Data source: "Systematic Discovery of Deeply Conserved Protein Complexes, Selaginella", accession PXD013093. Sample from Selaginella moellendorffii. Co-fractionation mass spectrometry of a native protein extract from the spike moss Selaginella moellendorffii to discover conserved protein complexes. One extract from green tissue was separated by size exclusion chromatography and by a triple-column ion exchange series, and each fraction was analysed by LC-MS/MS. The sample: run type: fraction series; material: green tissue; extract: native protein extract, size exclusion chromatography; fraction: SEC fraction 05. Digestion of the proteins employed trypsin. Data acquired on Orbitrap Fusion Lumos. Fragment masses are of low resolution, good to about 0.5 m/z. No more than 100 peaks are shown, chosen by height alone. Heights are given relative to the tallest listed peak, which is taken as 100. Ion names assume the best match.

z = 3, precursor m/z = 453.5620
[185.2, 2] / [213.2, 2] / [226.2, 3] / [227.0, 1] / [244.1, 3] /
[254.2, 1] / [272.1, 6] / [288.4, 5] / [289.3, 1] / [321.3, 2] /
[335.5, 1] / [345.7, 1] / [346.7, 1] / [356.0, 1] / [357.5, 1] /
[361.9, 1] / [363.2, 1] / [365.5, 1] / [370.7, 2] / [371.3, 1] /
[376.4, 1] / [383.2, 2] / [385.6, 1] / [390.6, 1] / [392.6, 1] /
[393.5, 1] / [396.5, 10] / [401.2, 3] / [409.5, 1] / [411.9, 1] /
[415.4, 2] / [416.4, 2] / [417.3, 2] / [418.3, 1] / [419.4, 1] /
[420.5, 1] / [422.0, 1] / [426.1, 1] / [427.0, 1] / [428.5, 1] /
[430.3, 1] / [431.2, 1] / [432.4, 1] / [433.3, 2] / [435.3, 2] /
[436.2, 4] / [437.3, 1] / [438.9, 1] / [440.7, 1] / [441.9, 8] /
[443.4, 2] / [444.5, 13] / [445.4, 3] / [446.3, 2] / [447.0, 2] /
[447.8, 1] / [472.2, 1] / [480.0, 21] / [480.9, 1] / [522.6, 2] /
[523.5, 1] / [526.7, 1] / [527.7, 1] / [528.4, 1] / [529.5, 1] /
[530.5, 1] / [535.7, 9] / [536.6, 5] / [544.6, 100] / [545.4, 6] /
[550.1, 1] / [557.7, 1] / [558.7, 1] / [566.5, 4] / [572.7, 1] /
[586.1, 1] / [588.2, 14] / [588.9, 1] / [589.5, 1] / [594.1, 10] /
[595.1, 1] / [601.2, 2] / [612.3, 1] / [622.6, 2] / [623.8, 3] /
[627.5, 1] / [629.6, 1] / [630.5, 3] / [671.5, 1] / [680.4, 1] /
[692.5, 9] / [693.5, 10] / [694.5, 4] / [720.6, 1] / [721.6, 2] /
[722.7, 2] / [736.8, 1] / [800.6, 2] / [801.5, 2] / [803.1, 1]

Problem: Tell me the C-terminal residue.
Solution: R = arginine.

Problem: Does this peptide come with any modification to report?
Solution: No.

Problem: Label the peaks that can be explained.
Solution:
244.1,a_3
272.1,b_3
288.4,y_2
370.7,y_6^2+
383.2,b_4-H2O
396.5,y_10^3+
401.2,b_4
444.5,y_7^2+
480.0,y_8^2+
544.6,y_9^2+
594.1,y_10^2+

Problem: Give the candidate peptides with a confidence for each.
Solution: DGVEAFVHTDIR [confident, 99%]